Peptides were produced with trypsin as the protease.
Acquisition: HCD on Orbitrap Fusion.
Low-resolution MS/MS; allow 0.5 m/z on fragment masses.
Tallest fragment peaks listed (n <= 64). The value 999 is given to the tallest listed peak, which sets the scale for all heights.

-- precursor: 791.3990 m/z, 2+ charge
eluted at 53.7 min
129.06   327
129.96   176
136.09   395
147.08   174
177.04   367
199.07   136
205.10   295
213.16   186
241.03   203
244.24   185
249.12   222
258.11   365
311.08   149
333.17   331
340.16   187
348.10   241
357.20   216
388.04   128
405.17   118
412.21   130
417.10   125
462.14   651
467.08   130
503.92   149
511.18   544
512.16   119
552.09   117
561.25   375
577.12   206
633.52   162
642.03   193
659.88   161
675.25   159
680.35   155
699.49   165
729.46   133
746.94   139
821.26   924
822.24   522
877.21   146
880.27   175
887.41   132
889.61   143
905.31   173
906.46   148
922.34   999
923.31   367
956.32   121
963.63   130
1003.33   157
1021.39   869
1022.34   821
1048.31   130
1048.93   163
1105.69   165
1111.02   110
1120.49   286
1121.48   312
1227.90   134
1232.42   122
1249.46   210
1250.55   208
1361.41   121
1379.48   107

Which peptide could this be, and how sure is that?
{"GFQEVVTPNVYNSK": "secure, 99%"}

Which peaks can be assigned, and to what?
y1+ 147.08, y3+ 348.10, y4+ 511.18, y7+ 821.26, y8+ 922.34, y9+ 1021.39, y10+ 1120.49, y11+ 1249.46, b2+ 205.10, b3+ 333.17, b4+ 462.14, b5+ 561.25, y1-H2O+ 129.06, y8-NH3+ 905.31, a2+ 177.04, imm Y 136.09, y4+ 13C 512.16, y7+ 13C 822.24, y8+ 13C 923.31

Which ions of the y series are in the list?
y1, y3, y4, y7, y8, y9, y10 and y11.